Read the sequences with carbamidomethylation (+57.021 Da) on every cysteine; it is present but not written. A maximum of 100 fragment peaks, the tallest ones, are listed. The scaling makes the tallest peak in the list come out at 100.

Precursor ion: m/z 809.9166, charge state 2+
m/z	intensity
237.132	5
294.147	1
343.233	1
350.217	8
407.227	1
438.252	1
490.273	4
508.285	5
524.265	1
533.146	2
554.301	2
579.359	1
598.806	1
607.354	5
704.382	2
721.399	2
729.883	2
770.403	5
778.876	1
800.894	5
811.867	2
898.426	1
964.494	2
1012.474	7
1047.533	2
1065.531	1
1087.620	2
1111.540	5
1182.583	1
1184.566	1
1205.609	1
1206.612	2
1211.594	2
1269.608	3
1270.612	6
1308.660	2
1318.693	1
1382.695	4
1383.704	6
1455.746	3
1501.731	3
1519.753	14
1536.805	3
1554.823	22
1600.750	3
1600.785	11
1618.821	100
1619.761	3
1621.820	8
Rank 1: VHLSAVNENTFLM[Oxidation]K
Certainty: 0.99
Next best: none in contention
Molecular formula: C71H115N19O22S
Cleavages seen: 11 of 13
Stretches of unproven order: E8-N9, M13-K14
Ion assignments: 237.132 is b2 | 294.147 is y2 | 343.233 is y3-CH4SO | 350.217 is b3 | 407.227 is y3 | 490.273 is b5-H2O | 508.285 is b5 | 524.265 is b10-H2O++ | 554.301 is y4 | 579.359 is a6 | 607.354 is b6 | 721.399 is b7 | 898.426 is y7 | 964.494 is b9 | 1012.474 is y8 | 1065.531 is b10 | 1111.540 is y9 | 1182.583 is y10 | 1205.609 is y11-CH4SO | 1206.612 is y11-CH4SO isotope | 1269.608 is y11 | 1308.660 is b12-NH3 | 1318.693 is y12-CH4SO | 1382.695 is y12 | 1383.704 is y12 isotope | 1455.746 is y13-CH4SO | 1501.731 is y13-H2O | 1519.753 is y13 | 1618.821 is parent

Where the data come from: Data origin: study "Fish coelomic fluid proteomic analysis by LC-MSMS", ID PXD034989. Enzyme: trypsin. For these measurements the instrument was timsTOF Pro.